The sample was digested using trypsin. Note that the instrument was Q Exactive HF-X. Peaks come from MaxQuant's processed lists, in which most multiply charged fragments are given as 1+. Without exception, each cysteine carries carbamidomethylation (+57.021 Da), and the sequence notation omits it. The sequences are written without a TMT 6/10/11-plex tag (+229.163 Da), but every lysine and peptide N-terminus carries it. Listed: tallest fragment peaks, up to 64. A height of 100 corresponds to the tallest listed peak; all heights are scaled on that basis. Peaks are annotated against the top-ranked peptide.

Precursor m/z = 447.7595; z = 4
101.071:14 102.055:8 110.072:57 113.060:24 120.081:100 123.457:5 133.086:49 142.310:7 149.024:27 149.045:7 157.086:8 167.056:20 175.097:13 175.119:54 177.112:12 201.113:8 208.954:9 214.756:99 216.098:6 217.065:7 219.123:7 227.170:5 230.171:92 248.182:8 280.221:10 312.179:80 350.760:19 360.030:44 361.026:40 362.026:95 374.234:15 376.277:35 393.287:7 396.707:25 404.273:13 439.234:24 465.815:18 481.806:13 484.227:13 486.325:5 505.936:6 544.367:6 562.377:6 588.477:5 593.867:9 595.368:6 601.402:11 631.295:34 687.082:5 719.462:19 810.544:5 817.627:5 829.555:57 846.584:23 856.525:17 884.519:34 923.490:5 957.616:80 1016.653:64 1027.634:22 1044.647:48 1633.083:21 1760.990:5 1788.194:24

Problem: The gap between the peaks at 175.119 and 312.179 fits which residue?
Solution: Difference 137.060, in line with histidine (H) (residue mass 137.059).

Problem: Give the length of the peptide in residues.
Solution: 11 residues.

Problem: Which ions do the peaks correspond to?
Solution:
- 101.071: imm. Q
- 102.055: imm. E
- 110.072: imm. H
- 120.081: imm. F
- 175.119: y1+
- 230.171: intact tag
- 312.179: y2+
- 350.760: b2++
- 484.227: y4+
- 631.295: y5+
- 829.555: b3+
- 957.616: b4+
- 1016.653: a5+
- 1044.647: b5+

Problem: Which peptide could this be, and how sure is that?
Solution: LKEQSIFGDHR
Estimated confidence: 99%

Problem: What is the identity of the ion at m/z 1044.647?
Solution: The ion b5+ accounts for m/z 1044.647: the first 5 residues (LKEQS), charge 1+.